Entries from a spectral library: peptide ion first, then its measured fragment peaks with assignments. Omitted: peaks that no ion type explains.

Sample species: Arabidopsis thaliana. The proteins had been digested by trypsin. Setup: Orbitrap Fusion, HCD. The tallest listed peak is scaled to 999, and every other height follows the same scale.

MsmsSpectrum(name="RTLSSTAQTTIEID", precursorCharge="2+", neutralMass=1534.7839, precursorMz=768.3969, ions={101.0701: (52, "imm(Q)"), 102.0542: (36, "imm(E)"), 134.0438: (175, "y1"), 187.1429: (150, "int TL-CO"), 197.1270: (159, "int TL-H2O"), 200.1019: (52, "int AQ"), 215.1377: (343, "int TL"), 225.1219: (62, "int IE-H2O"), 243.1324: (270, "int IE"), 247.1274: (280, "y2"), 344.1806: (78, "int TIE"), 350.1911: (185, "b7-H2O^2"), 359.1967: (168, "b7^2"), 371.2418: (43, "b3"), 376.1703: (52, "y3"), 423.2259: (175, "b8^2"), 445.2254: (62, "int TTIE"), 458.2714: (59, "b4"), 464.7440: (277, "b9-H2O^2"), 465.2346: (37, "b9-NH3^2"), 473.7477: (129, "b9^2"), 515.2676: (712, "b10-H2O^2"), 545.3000: (50, "b5"), 571.8094: (165, "b11-H2O^2"), 628.3366: (63, "b6-H2O"), 636.3268: (76, "b12-H2O^2"), 646.3494: (182, "b6"), 689.3903: (92, "a7"), 717.3868: (389, "b7"), 817.4458: (77, "a8"), 845.4447: (566, "b8"), 918.4965: (77, "a9"), 928.4809: (138, "b9-H2O"), 946.4896: (270, "b9"), 1019.5482: (115, "a10"), 1029.5277: (570, "b10-H2O"), 1047.5388: (594, "b10"), 1132.6281: (442, "a11"), 1160.6206: (410, "b11"), 1261.6714: (224, "a12"), 1289.6650: (999, "b12")})
Est. probability: 99%

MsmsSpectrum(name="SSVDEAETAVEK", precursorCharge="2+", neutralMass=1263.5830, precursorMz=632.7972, ions={129.1014: (89, "y1-H2O"), 147.0764: (212, "a2"), 147.1115: (109, "y1"), 159.1118: (134, "int SV-CO"), 175.0712: (298, "b2"), 187.1071: (108, "int SV"), 256.1288: (290, "b3-H2O"), 258.1450: (94, "y2-H2O"), 276.1545: (163, "y2"), 316.1148: (153, "int DEA"), 375.2257: (111, "y3"), 389.1670: (104, "b4"), 446.2630: (156, "y4"), 547.3091: (348, "y5"), 676.3538: (201, "y6"), 747.3876: (529, "y7"), 876.4362: (265, "y8"), 991.4542: (999, "y9"), 1090.5303: (133, "y10")})
Est. probability: 99%